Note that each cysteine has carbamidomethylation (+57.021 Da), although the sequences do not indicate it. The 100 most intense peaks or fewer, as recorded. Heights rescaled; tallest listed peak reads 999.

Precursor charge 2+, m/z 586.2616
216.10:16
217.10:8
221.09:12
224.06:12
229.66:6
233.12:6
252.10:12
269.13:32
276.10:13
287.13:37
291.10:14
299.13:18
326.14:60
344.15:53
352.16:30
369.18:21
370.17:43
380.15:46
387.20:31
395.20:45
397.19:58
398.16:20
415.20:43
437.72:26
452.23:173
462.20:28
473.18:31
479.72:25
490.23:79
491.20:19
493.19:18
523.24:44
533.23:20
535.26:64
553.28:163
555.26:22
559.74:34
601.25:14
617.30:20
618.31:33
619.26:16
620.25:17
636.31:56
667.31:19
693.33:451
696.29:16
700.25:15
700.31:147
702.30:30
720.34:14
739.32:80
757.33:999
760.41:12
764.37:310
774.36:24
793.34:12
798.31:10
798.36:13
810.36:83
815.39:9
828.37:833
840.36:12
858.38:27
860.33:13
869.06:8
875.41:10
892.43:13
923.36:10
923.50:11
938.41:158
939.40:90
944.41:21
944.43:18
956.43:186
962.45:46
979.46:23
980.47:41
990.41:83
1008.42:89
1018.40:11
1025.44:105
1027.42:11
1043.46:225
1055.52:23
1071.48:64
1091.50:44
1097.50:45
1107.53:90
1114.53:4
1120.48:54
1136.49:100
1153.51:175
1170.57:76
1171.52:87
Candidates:
  GASQAGM(ox)TGYGR | 99%
Modifications: oxidation on M7
Monoisotopic mass: 1170.5088 Da
Precursor error: -0.1 ppm
Explained intensity: 70%
Bonds covered: 8 of 11
Source protein: Transgelin (TAGLN, Q01995)
Residues: 184-195
Species: Homo sapiens
Observed mass: 1170.509 Da
Order not shown by the fragments: G1-A2, Y10-R12
Labelled peaks: y7 (757.33), y8 (828.37), y7-CH4SO (693.33), y8-CH4SO (764.37), y10 (1043.46), y9 (956.43), y4 (452.23), y5 (553.28), y9-H2O (938.41), y6 (700.31), y10-H2O (1025.44), y9-NH3 (939.40), parent (1171.52), y8-H2O (810.36), y7-H2O (739.32), y5-H2O (535.26), b4-H2O (326.14), b5-H2O (397.19), y6-CH4SO (636.31), b4 (344.15), y3 (395.20), b5 (415.20), a5 (387.20), y10-CH4SO (979.46), b5-NH3 (398.16), b3 (216.10), b7-H2O (601.25), y9-CH4SO (892.43), b10-NH3 (923.36)

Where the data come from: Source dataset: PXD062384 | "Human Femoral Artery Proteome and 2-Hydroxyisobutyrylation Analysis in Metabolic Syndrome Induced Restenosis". Species of origin: Homo sapiens. Protease for the digest: trypsin. Instrument for these spectra: timsTOF Pro. Processing: isotope clusters collapsed and converted to charge 1; other peaks left as measured.